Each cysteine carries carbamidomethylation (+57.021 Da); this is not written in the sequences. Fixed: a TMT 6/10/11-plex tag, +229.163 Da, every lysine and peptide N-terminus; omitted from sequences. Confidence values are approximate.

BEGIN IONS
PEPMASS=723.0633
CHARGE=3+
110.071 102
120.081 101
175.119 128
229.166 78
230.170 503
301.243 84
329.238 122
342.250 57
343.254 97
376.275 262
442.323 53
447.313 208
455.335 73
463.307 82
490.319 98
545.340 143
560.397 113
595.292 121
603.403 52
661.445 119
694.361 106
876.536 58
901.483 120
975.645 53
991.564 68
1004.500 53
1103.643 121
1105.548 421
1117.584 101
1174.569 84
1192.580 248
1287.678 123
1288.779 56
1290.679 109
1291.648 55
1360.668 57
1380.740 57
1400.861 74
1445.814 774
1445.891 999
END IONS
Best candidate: RFQEEADSVSQTLAK
ID confidence: 0.99
Modifications: only the fixed ones; Formula: C88[13C]8H157N23[15N]2O31; Calculated monoisotopic mass: 2166.1686 Da; Bonds covered: 7 of 14; Organism: Homo sapiens; Measured neutral mass: 2166.168 Da; Order taken from the database: R1-D7, S10-Q11
Interpreted peaks:
230.170 intact tag
1105.548 b7
376.275 y1
1192.580 b8
447.313 y2
661.445 y4
560.397 y3
120.081 imm. F
1174.569 b8-18
876.536 y6
1360.668 b10-18
1291.648 b9

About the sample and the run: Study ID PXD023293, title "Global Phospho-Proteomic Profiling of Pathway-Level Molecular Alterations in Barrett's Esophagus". This sample is of Homo sapiens origin. Sample conditions: material: esophageal biopsy; multiplexed: Barrett's esophagus, paired adjacent normal and non-Barrett's control biopsies. Digestion enzyme: trypsin. What were the spectra measured on? Q Exactive HF-X. Fragment peaks have been charge-reduced to 1+ wherever their charge could be determined.